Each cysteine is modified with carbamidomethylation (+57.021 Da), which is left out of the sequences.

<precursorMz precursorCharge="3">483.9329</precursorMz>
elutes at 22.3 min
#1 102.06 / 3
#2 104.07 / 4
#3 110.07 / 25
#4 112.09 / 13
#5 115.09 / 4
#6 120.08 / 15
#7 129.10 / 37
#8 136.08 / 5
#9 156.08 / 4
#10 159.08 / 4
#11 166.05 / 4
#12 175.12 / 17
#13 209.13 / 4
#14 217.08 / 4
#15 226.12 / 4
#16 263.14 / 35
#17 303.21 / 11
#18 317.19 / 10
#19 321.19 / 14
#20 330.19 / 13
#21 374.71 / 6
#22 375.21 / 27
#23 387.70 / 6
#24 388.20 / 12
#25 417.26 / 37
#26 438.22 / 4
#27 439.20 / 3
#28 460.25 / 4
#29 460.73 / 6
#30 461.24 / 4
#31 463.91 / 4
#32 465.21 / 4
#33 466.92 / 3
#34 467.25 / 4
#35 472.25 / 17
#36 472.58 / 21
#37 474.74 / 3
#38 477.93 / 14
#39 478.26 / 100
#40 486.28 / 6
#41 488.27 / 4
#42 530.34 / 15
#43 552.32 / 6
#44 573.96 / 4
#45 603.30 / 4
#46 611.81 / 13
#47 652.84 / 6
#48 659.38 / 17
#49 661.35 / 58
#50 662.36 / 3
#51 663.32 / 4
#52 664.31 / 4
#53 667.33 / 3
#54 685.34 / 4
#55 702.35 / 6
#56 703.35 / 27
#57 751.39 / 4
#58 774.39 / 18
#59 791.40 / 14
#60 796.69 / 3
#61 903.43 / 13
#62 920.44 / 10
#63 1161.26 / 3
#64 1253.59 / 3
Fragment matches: 175.12 (y1); 303.21 (y2); 417.26 (y3); 209.13 (y3^2+); 530.34 (y4); 659.38 (y5); 330.19 (y5^2+); 611.81 (y9^2+); 661.35 (y10^2+); 791.40 (b6); 920.44 (b7); 460.73 (b7^2+); 321.19 (y5-18^2+); 603.30 (y9-17^2+); 652.84 (y10-17^2+); 774.39 (b6-17); 387.70 (b6-17^2+); 903.43 (b7-17); 477.93 (p-18^3+); 478.26 (p-17^3+); 102.06 (imm(E)); 112.09 (imm(R-17)); 136.08 (imm(Y))
Best candidate: KVRYEDEINKR
Assignment confidence: 99%
Calculated mass: 1448.7736 Da
Precursor mass error: +2.3 ppm
Matched intensity: 54%
From protein: Keratin, type II cytoskeletal 75 (KRT75, O95678)
Residues: 236-246
Species: Homo sapiens
Measured neutral mass: 1448.777 Da
Order not shown by the fragments: R3-D6

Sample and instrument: Taxonomy: Homo sapiens. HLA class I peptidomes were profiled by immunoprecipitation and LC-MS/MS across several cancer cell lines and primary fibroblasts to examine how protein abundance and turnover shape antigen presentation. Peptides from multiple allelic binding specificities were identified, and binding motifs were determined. Sample details: strain: HCC1143; material: cells; extract: HLA class I bound peptides (immunoprecipitation); method: Q Exactive. MS2 fragmentation method: HCD.